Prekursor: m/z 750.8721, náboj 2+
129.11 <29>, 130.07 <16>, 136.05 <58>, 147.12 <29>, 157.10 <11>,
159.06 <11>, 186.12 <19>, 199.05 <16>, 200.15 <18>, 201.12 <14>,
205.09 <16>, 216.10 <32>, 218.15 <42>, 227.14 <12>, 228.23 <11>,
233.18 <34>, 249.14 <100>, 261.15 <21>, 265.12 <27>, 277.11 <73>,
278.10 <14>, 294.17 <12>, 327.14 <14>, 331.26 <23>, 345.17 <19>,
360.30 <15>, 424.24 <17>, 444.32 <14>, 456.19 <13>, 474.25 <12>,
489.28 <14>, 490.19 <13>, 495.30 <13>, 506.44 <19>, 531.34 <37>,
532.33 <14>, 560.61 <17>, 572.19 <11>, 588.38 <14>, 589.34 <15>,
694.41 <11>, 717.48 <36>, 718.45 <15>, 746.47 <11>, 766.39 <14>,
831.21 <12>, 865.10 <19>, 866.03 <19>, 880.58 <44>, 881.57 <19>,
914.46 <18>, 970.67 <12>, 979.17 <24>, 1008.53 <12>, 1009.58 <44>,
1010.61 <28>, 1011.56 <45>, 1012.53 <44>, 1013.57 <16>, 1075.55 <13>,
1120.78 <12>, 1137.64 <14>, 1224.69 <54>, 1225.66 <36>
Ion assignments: 249.14 (a2), 277.11 (b2), 136.05 (immonium Y), 1224.69 (y10), 1009.58 (y8), 880.58 (y7), 218.15 (y2), 531.34 (y5), 717.48 (y6), 1225.66 (y10 iso1), 129.11 (y1-H2O), 147.12 (y1), 1010.61 (y8 iso1), 331.26 (y3), 881.57 (y7 iso1), 200.15 (y2-H2O), 718.45 (y6 iso1), 532.33 (y5 iso1), 766.39 (b6-H2O), 444.32 (y4), 1137.64 (y9), 474.25 (b4-H2O), 159.06 (immonium W)
Top hit: FESQEYWSIIAK
How sure: 0.99
Competing matches: -
Mods: none
Molecular formula: C71H101N15O21
Bond coverage: 10 of 11
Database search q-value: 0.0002
Source protein: DNA topoisomerase 1 (topA, B8I3Q9)
Protein positions: 185-196
Organism: Ruminiclostridium cellulolyticum
Order not fixed by the main ion series: F1-E2

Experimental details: Conditions of this sample: organism: Ruminiclostridium cellulolyticum + Desulfovibrio vulgaris + Methanospirillum hungatei + Methanosaeta concilii; strain: H10 + Hildenborough + JF-1 + GP6; material: cells (quad-culture cell pellet); medium: modified VM medium with 10 g/L cellulose. Proteolysis was carried out with trypsin. Tandem mass spectra were obtained on LTQ Orbitrap Elite by means of HCD fragmentation. Expect fragment mass errors of up to 0.5 m/z.